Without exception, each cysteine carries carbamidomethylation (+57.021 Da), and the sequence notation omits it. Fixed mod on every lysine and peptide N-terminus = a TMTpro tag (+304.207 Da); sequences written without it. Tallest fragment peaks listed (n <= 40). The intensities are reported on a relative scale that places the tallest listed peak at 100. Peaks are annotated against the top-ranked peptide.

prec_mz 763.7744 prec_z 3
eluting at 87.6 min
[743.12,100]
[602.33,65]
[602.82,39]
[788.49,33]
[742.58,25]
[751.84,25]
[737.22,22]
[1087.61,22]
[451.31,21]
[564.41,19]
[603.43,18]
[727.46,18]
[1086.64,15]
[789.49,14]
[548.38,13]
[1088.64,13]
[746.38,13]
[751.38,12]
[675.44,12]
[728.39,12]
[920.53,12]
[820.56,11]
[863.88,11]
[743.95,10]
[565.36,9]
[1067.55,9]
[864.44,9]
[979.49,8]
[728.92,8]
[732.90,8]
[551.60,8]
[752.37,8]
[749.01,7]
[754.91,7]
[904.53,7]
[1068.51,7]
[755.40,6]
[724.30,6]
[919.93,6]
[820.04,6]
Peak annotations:
ion	m/z
y1	451.31
y2	564.41
y2 M+1	565.36
b3	675.44
y3	727.46
y10-H2O^2	742.58
y10^2	751.84
b4	788.49
b4 M+1	789.49
y4 or y12^2	864.44
Assignment: EQILPPQDLSHYIK
ID confidence: 90%
Mods: only the fixed ones | Elemental formula: C93[13C]14H171N21[15N]4O29 | Precursor mass error: -0.5 ppm | Backbone bonds with an ion: 5 of 13 | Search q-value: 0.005 | Neutral mass: 2288.301 Da | Residues whose order the peaks leave open: E1-I3, P5-H11

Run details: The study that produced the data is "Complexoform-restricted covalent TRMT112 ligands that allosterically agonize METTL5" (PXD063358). Organism(s): Homo sapiens. Sample details: strain: Ramos; material: cells; extract: streptavidin enrichment of probe-labelled proteins (protein-directed ABPP); method: TMT multiplex, MS3, Orbitrap; multiplexed conditions: DMSO or competitors FWG-1A, FWG-1B, FWG-2A, FWG-2B (50 µM, 3 h) followed by alkyne probes FWG-3A, FWG-3B, FWG-4A, FWG-4B (10 µM, 1 h); fraction: 08. Cleavage enzyme: trypsin. MS/MS fragmentation: CID. Fragment m/z values are accurate only to about 0.5.